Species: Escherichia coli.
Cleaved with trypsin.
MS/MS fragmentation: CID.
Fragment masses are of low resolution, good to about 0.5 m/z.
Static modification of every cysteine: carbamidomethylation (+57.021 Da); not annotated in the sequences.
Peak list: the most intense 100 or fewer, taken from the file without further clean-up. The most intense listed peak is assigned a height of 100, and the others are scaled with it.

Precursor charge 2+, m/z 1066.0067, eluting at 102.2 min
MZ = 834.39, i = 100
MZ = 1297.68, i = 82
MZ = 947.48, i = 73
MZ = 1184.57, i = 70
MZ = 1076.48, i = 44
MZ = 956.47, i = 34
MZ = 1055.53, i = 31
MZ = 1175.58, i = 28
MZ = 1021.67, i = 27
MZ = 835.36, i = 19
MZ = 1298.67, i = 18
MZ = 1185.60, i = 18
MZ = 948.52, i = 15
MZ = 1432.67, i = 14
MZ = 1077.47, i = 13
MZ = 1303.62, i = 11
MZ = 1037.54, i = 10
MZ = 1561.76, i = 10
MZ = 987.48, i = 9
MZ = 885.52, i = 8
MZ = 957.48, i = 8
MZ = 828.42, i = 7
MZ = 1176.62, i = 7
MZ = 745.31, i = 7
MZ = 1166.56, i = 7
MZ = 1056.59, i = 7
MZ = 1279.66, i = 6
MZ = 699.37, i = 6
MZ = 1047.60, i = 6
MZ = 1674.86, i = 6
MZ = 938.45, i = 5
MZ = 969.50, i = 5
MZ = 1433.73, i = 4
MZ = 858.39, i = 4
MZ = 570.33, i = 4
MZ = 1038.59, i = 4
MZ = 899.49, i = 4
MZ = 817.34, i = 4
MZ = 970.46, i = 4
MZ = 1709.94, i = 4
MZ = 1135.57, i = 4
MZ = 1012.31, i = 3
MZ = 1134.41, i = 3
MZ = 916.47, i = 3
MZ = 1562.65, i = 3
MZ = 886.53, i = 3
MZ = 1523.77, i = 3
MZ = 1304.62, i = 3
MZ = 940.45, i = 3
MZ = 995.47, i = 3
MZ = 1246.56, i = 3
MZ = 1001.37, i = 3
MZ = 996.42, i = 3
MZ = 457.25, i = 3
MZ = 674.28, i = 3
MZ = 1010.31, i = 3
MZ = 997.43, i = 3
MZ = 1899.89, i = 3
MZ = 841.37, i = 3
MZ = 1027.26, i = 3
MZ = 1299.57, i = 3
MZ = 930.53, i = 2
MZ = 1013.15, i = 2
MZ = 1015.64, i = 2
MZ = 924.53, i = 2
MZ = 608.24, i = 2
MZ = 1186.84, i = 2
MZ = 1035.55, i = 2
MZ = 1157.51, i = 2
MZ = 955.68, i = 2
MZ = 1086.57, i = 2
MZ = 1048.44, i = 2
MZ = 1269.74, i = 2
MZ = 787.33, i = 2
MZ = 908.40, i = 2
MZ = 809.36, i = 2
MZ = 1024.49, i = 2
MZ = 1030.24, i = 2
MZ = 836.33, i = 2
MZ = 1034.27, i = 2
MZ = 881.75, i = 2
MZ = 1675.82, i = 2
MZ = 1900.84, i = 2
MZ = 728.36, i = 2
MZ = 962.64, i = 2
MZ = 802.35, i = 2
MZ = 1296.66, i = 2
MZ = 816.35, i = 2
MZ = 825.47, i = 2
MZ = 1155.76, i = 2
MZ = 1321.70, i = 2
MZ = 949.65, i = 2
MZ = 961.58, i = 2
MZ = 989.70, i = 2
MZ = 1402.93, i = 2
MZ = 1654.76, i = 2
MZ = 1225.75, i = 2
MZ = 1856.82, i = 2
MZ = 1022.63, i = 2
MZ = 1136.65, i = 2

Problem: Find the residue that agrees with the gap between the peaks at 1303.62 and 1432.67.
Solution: The observed gap, 129.05, agrees with the residue mass of glutamate (E), 129.04.

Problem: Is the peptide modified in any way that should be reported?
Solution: None to report.

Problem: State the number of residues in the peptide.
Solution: Residues: 20.

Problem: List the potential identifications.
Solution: DDLLLEEGAVELPEGEFNAA, confident, 99%

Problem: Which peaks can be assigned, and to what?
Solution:
b4 457.25
b5 570.33
y6 608.24
b6 699.37
y8-NH3 817.34
b7 828.42
y8 834.39
y8 isotope 835.36
b8 885.52
b8 isotope 886.53
y9-NH3 930.53
b9-H2O 938.45
y9 947.48
y9 isotope 948.52
b9 956.47
b9 isotope 957.48
b10-H2O 1037.54
b10-H2O isotope 1038.59
b10 1055.53
b10 isotope 1056.59
y10 1076.48
y10 isotope 1077.47
y11-H2O 1157.51
b11-H2O 1166.56
y11 1175.58
y11 isotope 1176.62
b11 1184.57
b11 isotope 1185.60
y12 1246.56
a12 1269.74
b12-H2O 1279.66
b12 1297.68
b12 isotope 1298.67
y13 1303.62
y13 isotope 1304.62
y14 1432.67
y14 isotope 1433.73
b14 1523.77
y15 1561.76
y15 isotope 1562.65
y16 1674.86
y16 isotope 1675.82
b16 1709.94